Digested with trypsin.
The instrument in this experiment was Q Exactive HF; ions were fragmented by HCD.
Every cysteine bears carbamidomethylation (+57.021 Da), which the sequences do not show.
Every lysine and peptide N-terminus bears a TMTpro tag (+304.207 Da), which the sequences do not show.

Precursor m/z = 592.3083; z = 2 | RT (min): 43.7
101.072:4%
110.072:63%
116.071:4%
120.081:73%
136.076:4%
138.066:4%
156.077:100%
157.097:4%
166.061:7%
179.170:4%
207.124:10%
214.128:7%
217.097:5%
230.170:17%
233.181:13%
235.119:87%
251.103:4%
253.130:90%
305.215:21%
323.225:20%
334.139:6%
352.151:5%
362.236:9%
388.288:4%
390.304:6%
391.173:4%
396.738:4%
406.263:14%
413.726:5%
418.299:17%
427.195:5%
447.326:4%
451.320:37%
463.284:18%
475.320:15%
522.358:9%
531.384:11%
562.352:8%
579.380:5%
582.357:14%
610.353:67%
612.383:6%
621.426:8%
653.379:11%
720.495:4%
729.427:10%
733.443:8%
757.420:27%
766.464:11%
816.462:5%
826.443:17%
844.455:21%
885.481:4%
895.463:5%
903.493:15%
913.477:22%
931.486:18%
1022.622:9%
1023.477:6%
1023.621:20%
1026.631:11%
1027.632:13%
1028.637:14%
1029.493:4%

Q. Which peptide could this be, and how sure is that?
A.
1) TGFFSSPH (confidence 0.99)

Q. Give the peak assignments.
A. H immonium = 110.072; F immonium = 120.081; y1-H2O = 138.066; y1 = 156.077; y2-H2O = 235.119; y2 = 253.130; intact tag = 305.215; b1 = 406.263; y4 = 427.195; b2 = 463.284; a3 = 582.357; b3 = 610.353; a4 = 729.427; b4 = 757.420; a5 = 816.462; b5-H2O = 826.443; b5 = 844.455; a6 = 903.493; b6-H2O = 913.477; b6 = 931.486

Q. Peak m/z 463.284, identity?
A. Peak at m/z 463.284, assigned b2: the first 2 residues (TG), charge 1+.

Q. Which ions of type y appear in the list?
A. y1, y2 and y4.